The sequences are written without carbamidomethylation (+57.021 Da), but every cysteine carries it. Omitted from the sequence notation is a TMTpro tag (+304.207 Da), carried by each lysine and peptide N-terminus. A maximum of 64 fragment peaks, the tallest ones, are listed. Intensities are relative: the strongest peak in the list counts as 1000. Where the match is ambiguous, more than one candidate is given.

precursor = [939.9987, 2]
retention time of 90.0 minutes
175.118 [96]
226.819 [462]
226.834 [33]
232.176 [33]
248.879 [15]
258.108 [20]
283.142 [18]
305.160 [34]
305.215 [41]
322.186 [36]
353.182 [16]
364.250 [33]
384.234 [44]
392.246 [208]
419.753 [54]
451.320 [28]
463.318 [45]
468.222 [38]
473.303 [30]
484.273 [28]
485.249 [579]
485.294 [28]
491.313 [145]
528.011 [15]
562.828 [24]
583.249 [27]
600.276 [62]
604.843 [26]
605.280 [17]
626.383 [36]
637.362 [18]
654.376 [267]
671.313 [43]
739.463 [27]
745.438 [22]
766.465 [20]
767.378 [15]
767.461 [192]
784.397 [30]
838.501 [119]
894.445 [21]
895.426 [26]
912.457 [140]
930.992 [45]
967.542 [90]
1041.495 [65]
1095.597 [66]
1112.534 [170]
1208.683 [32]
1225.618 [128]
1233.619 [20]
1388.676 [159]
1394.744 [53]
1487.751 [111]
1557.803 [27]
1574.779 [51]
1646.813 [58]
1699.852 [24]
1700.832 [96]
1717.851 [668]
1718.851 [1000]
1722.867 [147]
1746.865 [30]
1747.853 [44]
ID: SVYIAEQLADYFR
P(correct): 0.99
Molecular formula: C81[13C]7H132N18[15N]2O25; Monoisotopic mass: 1877.9848 Da; Error: -1.0 ppm; Explained intensity: 51%; Bonds covered: 12 of 12; Observed mass: 1877.983 Da
Annotated peaks: 175.118 y1; 258.108 internal EQ; 305.160 y2-NH3; 305.215 cleaved tag; 322.186 y2; 364.250 a1; 392.246 b1; 463.318 a2; 468.222 y3-NH3; 473.303 b2-H2O; 485.249 y3; 491.313 b2; 583.249 y4-NH3; 600.276 y4; 626.383 a3; 654.376 b3; 671.313 y5; 739.463 a4; 767.461 b4; 784.397 y6; 838.501 b5; 894.445 y7-H2O; 895.426 y7-NH3; 912.457 y7; 930.992 parent-H2O 2+; 967.542 b6; 1041.495 y8; 1095.597 b7; 1112.534 y9; 1208.683 b8; 1225.618 y10; 1388.676 y11; 1394.744 b10; 1487.751 y12; 1557.803 b11

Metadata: Peptides were generated by digestion with trypsin. Recorded on Orbitrap Fusion Lumos.